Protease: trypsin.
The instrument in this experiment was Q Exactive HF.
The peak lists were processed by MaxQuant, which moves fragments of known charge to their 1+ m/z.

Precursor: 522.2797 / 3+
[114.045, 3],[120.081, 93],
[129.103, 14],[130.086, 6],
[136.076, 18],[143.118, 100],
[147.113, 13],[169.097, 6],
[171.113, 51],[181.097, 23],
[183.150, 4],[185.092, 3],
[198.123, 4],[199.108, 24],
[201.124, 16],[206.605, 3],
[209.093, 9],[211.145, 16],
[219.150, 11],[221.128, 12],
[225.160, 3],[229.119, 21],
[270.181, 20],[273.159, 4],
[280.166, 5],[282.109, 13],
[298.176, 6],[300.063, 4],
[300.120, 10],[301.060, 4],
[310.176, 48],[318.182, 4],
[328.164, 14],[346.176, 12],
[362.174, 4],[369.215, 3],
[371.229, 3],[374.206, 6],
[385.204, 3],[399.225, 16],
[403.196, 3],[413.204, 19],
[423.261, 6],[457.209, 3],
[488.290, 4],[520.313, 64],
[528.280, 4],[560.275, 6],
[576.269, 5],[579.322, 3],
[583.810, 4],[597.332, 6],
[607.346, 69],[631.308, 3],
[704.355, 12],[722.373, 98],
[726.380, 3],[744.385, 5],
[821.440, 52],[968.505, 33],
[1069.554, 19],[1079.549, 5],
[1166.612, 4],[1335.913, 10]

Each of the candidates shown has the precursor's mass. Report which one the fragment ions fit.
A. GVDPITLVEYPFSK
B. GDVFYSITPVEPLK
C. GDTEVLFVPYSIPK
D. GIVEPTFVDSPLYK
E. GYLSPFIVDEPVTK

Final answer: D, GIVEPTFVDSPLYK. Matched b and y ions: 1 for A, 2 for B, 2 for C, 16 for D and 1 for E.

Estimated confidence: 0.99
Peak identities: 120.081 (imm F), 129.103 (y1-H2O), 130.086 (y1-NH3), 136.076 (imm Y), 143.118 (a2), 147.113 (y1), 171.113 (b2), 181.097 (int PT-H2O), 183.150 (int PL-CO), 185.092 (int SP), 199.108 (int PT), 201.124 (int VE-CO), 211.145 (int PL), 229.119 (int VE), 270.181 (b3), 280.166 (int SPL-H2O), 282.109 (int DSP-H2O), 298.176 (int SPL), 300.120 (int DSP), 310.176 (y2), 328.164 (int PTF-H2O), 346.176 (int PTF), 362.174 (int FVD), 371.229 (a4), 374.206 (int PLY), 399.225 (b4), 413.204 (int DSPL), 423.261 (y3), 520.313 (y4), 560.275 (int PTFVD), 579.322 (b6-H2O), 583.810 (y10++), 597.332 (b6), 607.346 (y5), 704.355 (y6-H2O), 722.373 (y6), 726.380 (b7-H2O), 744.385 (b7), 821.440 (y7), 968.505 (y8), 1069.554 (y9), 1166.612 (y10)